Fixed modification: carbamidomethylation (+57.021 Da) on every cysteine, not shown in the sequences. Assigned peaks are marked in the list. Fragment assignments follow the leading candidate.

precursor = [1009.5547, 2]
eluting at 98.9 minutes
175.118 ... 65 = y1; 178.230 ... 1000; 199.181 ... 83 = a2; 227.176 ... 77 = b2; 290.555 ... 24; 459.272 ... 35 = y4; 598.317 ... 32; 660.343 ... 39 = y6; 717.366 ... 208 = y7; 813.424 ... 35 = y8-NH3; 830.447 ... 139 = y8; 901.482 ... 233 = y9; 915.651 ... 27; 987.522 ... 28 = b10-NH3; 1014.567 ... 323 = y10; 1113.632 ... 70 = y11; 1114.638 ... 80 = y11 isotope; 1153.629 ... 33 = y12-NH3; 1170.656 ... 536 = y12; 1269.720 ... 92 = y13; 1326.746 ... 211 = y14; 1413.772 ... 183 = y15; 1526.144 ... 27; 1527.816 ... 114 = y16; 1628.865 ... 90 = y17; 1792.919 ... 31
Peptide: LLYTNSGVGVLALGSNGVQR, probability 99%
Modified residues: none | Share of listed intensity explained: 70% | Neutral mass: 2017.095 Da

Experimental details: Sample organism: Arabidopsis thaliana. Experimental condition: strain: Col-0; method: IP-MS, 140 min gradient, Orbitrap. enzyme=trypsin. Peptides were fragmented with HCD.